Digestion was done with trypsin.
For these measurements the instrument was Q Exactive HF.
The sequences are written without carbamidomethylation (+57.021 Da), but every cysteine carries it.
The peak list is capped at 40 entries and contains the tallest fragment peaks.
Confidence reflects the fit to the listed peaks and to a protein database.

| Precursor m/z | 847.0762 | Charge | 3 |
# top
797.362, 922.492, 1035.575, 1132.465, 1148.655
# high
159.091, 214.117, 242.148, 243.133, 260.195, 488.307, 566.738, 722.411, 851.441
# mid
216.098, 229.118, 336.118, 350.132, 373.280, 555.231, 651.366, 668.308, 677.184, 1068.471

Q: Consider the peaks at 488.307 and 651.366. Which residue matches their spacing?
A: The gap comes to 163.059. The residue that fits is tyrosine (Y), residue mass 163.063.

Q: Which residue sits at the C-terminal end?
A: Lysine, K.

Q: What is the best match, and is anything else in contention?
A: M[Oxidation]VHNGIEYGDMQLIAEAYDLLK, high, 90%; else M[Oxidation]VHNGIEYGDMQLIAEAYDILK, very low, 5%
I/L variants: identical fragment masses.

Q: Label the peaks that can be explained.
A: 229.118 is internal DL, 242.148 is internal QL, 243.133 is internal IE, 260.195 is y_2, 336.118 is internal YGD, 350.132 is internal EYG, 373.280 is y_3, 488.307 is y_4, 555.231 is b_5, 566.738 is b_10^2, 651.366 is y_5, 668.308 is b_6, 722.411 is y_6, 797.362 is b_7, 851.441 is y_7, 922.492 is y_8, 1035.575 is y_9, 1068.471 is b_10-CH4SO, 1132.465 is b_10, 1148.655 is y_10

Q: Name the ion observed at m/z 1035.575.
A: The ion at m/z 1035.575 is y_9, corresponding to the last 9 residues (IAEAYDLLK), charge 1+.

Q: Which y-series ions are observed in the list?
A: y2, y3, y4, y5, y6, y7, y8, y9 and y10.

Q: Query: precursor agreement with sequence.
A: m/z (calc) = 847.0784; error = -2.6 ppm.